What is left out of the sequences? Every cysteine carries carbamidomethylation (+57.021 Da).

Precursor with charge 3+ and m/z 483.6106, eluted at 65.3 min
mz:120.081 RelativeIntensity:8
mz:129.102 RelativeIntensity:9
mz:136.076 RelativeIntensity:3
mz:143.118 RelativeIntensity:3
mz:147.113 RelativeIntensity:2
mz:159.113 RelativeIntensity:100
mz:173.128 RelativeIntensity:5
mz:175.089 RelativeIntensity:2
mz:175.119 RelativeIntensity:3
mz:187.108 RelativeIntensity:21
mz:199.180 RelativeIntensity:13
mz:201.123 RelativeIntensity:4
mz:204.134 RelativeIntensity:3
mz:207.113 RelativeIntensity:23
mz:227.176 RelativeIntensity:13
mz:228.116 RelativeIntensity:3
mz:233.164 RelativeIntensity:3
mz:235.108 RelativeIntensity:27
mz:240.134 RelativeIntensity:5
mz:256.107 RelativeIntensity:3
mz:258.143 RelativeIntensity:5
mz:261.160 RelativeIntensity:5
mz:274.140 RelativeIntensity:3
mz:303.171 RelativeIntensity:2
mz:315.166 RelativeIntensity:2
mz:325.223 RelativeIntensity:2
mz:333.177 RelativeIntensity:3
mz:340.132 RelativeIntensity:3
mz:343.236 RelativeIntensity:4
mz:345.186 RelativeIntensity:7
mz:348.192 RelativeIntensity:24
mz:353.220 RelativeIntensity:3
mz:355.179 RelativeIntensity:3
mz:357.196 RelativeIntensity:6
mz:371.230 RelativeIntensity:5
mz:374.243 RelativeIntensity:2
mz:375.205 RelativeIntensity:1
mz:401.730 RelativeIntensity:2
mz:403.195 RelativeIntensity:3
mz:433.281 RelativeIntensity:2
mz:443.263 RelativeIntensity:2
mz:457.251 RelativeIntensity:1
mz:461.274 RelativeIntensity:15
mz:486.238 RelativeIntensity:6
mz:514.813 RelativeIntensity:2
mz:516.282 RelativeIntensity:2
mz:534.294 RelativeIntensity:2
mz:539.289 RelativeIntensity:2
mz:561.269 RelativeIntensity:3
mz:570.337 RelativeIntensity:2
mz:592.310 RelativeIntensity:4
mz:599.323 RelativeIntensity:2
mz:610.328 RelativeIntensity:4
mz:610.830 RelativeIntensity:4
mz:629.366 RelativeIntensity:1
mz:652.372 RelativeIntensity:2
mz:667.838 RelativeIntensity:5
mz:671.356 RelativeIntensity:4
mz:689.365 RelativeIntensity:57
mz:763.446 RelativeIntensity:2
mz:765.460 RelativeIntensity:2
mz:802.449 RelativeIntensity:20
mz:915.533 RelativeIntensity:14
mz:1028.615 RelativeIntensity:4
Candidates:
1. SVSFIIIPMKEGK [99%]
Modified residues: none
Error: -0.6 ppm
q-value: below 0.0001
Protein match: Complement C3 (LOC127354389, A0A8C4HN87)
Residues: 879-891
Protein's organism: Dicentrarchus labrax
Stretches of unproven order: S1-V2
Assigned peaks: immonium F at 120.081, y1-H2O at 129.102, y1 at 147.113, a2 at 159.113, b2 at 187.108, internal-II-CO at 199.180, y2 at 204.134, internal-SF-CO at 207.113, internal-II at 227.176, internal-FI-CO at 233.164, internal-SF at 235.108, internal-KE-H2O at 240.134, internal-KE at 258.143, internal-FI at 261.160, b3 at 274.140, y3-H2O at 315.166, y3 at 333.177, y6^2 at 345.186, internal-SFI at 348.192, internal-PMK at 357.196, internal-FII at 374.243, y7^2 at 401.730, b4-H2O at 403.195, y4-H2O at 443.263, y4 at 461.274, internal-PMKE at 486.238, y9^2 at 514.813, b5-H2O at 516.282, b5 at 534.294, y5 at 592.310, b6-H2O at 629.366, y6-H2O at 671.356, y6 at 689.365, y7 at 802.449, y8 at 915.533, y9 at 1028.615

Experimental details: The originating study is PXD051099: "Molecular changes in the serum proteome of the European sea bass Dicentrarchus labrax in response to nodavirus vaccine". Taxon: Dicentrarchus labrax. Proteins were proteolysed with trypsin. The spectra were recorded on Orbitrap Exploris 480.